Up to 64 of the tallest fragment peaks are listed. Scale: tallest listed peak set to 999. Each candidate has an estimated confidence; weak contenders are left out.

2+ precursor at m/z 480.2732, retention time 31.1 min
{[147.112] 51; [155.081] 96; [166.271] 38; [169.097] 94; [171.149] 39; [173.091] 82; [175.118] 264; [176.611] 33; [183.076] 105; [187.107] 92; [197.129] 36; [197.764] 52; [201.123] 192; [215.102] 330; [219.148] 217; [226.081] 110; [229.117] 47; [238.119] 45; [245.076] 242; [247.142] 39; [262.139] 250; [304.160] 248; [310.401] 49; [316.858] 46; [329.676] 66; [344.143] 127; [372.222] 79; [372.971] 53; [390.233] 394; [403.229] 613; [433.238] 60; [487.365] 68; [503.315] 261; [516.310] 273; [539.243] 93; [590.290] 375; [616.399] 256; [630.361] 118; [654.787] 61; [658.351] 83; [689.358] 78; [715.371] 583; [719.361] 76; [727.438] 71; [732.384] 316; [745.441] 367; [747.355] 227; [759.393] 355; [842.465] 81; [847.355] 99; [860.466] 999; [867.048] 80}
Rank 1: VDELIKDK
Certainty: very high
Modified residues: none
Elemental formula: C42H74N10O15
Theoretical neutral mass: 958.5335 Da
Precursor error: -1.7 ppm
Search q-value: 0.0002
Observed mass: 958.532 Da
What each peak is:
147.11  y1
187.11  a2
215.10  b2
262.14  y2
344.14  b3
372.22  y3-H2O
390.23  y3
503.32  y4
616.40  y5
745.44  y6
842.47  y7-H2O
860.47  y7

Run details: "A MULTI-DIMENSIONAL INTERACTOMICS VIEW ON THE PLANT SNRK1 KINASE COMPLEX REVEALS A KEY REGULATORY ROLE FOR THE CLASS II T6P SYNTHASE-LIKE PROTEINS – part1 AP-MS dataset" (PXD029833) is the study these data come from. The sample was obtained from Arabidopsis thaliana. The enzyme used for digestion was trypsin.